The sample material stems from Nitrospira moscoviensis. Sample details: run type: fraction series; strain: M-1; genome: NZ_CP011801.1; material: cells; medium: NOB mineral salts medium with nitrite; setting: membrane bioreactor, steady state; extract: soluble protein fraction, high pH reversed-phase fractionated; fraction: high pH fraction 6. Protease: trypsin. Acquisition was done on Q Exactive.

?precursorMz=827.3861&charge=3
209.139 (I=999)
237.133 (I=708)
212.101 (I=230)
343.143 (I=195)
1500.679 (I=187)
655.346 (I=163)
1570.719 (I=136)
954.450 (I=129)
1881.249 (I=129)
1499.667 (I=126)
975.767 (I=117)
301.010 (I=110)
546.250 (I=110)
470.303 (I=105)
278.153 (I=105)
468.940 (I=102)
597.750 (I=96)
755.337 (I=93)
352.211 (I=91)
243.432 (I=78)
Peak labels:
278.153  y2+
546.250  y4+
1570.719  y13+
237.133  b2+
209.139  a2+
212.101  internal PN
343.143  internal PNM
Candidate peptides:
1. HVPNMTVMAPKDENELQHMMK, 0.60